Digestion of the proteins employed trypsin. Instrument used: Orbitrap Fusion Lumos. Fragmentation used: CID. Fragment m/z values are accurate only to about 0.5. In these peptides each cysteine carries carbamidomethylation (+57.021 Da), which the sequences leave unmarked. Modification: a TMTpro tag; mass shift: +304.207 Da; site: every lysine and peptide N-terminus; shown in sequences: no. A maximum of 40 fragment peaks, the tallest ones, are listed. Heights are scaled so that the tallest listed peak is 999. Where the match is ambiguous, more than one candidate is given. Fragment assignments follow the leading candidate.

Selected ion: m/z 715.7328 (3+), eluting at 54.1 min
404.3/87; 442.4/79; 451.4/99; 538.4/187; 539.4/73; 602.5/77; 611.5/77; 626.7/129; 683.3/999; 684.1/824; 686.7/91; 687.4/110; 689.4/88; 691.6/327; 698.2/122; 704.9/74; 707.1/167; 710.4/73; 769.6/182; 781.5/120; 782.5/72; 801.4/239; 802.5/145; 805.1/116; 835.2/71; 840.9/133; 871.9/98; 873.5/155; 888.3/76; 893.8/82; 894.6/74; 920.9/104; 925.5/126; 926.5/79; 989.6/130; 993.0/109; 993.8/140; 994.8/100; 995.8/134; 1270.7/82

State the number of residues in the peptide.
Number of residues: 15.

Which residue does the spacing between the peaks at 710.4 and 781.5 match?
A residue mass of 71.0, that of alanine (A), matches the observed gap of 71.1.

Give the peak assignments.
y1 = 451.4, y2 = 538.4, y4 = 710.4, y5 = 781.5, y14(2+) = 871.9, b1 = 404.3, b4 = 687.4, b6 = 925.5, b9(2+) = 626.7, b10(2+) = 683.3, y2 M+1 = 539.4, y5 M+1 = 782.5, b6 M+1 = 926.5

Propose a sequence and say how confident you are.
VPGETHPTQLAGDSK (confident)

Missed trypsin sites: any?
Zero missed sites.

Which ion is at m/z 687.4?
m/z 687.4: b4, the first 4 residues (VPGE), charge 1+.

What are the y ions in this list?
y1, y2, y4, y5 and y14.